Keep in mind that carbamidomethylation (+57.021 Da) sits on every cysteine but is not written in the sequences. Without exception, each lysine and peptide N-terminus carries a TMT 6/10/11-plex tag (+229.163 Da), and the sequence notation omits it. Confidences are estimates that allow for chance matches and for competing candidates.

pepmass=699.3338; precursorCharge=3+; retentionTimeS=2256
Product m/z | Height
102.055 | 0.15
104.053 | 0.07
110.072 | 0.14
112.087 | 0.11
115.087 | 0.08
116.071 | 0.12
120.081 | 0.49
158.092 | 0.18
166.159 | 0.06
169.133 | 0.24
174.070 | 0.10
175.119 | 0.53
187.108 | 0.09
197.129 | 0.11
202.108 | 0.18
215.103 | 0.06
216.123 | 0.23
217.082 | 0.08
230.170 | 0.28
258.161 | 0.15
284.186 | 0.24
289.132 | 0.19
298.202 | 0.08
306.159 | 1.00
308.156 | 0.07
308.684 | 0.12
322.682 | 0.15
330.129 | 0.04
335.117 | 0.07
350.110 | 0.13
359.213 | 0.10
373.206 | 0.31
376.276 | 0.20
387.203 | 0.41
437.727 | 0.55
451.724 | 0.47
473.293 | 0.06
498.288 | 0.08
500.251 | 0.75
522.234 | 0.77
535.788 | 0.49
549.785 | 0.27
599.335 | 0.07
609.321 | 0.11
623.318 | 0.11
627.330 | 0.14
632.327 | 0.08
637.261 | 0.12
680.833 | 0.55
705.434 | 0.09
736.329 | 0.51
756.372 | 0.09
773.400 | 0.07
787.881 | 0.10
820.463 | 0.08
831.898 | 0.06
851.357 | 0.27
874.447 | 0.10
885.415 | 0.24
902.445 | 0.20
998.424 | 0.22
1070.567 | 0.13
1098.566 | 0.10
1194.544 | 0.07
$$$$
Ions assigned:
- 175.119: y1+ +R
- 306.159: y2+ +M
- 522.234: y4+ +SE
- 637.261: y5+ +D
- 736.329: y6+ +V
- 851.357: y7+ +D
- 998.424: y8+ +F
- 1194.544: y10+ +PV
- 359.213: b1+ +E
- 258.161: b2++ +R
- 322.682: b3++ +E
- 773.400: b4+ +E
- 387.203: b4++
- 902.445: b5+ +E
- 451.724: b5++
- 500.251: b6++ +P
- 1098.566: b7+ +V
- 549.785: b7++
- 623.318: b8++ +F
- 680.833: b9++ +D
- 787.881: b11++ +VD
- 158.092: y1-NH3+
- 289.132: y2-NH3+
- 498.288: b2-NH3+
- 627.330: b3-NH3+
- 756.372: b4-NH3+
- 885.415: b5-NH3+
- 874.447: a5+
- 1070.567: a7+
- 169.133: internal-PV-CO
- 187.108: internal-DV-CO
- 197.129: internal-PV
- 215.103: internal-DV
- 217.082: internal-SE
- 330.129: internal-DVD
- 102.055: Imm-E
- 104.053: Imm-M
- 112.087: Imm-R-NH3
- 120.081: Imm-F
- 230.170: whole tag
Proposed peptides:
  EREEEPVFDVDSEMR (prob. 99%)
Share of listed intensity explained: 72%
Protein: Titin (Ttn, A2ASS6)
Location: 27968-27982
Organism: Mus musculus

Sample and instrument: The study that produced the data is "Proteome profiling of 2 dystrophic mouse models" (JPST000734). This one is from Mus musculus. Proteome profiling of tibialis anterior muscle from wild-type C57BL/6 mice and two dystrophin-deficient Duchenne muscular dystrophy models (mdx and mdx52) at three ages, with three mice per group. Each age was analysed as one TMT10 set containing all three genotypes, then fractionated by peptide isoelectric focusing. The sample: strain: C57BL/6 background; material: tibialis anterior muscle; health: mixed: healthy and Duchenne muscular dystrophy models; multiplexed genotypes: wild type, mdx, mdx52 (3 mice each); fraction: IEF fraction 07. The enzyme used for digestion was trypsin. Acquired on Q Exactive with HCD.